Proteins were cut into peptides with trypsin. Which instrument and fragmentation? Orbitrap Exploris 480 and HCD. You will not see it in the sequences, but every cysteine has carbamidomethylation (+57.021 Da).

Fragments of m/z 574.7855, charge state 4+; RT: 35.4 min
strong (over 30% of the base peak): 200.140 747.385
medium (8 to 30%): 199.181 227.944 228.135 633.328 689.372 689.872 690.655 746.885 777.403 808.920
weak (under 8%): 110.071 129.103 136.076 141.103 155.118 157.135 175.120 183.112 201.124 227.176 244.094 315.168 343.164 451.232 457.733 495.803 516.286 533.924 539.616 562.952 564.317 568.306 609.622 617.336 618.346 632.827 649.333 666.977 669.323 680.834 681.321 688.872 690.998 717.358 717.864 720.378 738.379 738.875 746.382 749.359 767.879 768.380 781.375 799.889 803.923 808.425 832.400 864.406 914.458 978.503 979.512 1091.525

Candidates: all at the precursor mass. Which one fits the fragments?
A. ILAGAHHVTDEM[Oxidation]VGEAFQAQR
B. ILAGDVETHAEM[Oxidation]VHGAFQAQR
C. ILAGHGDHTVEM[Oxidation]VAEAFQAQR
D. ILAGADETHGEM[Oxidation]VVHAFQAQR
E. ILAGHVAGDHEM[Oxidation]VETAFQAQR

B

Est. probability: 0.99
Assignments: 777.403 -> y7+ | 199.181 -> a2+ | 690.655 -> y19+++ | 110.071 -> immonium H | 914.458 -> y8+ | 749.359 -> y13++ | 227.176 -> b2+ | 799.889 -> y14++ | 680.834 -> y12++ | 175.120 -> y1+ | 864.406 -> y15++ | 666.977 -> y18+++ | 649.333 -> y5+ | 768.380 -> y14-CH4SO++ isotope | 457.733 -> y8++ | 717.864 -> y13-CH4SO++ isotope | 832.400 -> y15-CH4SO++ | 717.358 -> y13-CH4SO++ | 767.879 -> y14-CH4SO++ | 609.622 -> y16+++ | 720.378 -> y6+